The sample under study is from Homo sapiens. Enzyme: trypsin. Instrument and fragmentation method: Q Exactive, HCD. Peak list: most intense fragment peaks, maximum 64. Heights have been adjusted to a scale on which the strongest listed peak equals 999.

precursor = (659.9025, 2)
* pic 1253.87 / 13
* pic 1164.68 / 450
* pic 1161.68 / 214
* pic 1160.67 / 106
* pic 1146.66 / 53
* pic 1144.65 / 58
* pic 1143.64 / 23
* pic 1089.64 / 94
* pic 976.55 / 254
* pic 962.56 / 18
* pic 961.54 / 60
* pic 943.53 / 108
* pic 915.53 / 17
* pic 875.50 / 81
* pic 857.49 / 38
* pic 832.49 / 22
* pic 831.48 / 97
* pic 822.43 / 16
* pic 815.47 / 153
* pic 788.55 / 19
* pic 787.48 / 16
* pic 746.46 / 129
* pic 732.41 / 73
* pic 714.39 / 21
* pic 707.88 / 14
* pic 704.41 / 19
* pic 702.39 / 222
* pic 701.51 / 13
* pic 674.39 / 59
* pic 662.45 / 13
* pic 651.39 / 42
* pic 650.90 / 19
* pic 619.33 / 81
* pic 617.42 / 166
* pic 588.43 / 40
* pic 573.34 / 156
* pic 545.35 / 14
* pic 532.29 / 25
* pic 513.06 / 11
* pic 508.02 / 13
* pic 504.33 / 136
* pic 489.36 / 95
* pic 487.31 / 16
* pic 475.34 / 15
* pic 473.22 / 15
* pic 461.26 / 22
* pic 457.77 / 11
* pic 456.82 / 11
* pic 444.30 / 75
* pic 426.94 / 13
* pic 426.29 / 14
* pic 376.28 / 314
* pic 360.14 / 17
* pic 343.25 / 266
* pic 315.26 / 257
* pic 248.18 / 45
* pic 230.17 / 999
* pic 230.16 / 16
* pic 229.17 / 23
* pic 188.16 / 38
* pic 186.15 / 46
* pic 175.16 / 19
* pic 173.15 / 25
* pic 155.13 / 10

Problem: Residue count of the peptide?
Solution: It has 7 residues.

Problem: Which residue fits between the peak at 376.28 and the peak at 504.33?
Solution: Spacing 128.05 -> glutamine (Q), residue mass 128.06.

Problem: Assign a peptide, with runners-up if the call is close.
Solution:
- (tmt)-ITEELQK(tmt) [0.90]
- (tmt)-LTEELQK(tmt) [0.05]
The I/L forms fit the peaks equally well.

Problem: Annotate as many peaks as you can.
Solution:
230.17: whole tag
315.26: a1
343.25: b1
360.14: internal TEE
376.28: y1
426.29: b2-H2O
444.30: b2
473.22: internal TEEL
487.31: y2-NH3
504.33: y2
545.35: a3
573.34: b3
617.42: y3
650.90: precursor-H2O(2+)
651.39: precursor-NH3(2+)
674.39: a4
702.39: b4
746.46: y4
787.48: a5
815.47: b5
857.49: y5-H2O
875.50: y5
915.53: a6
943.53: b6
976.55: y6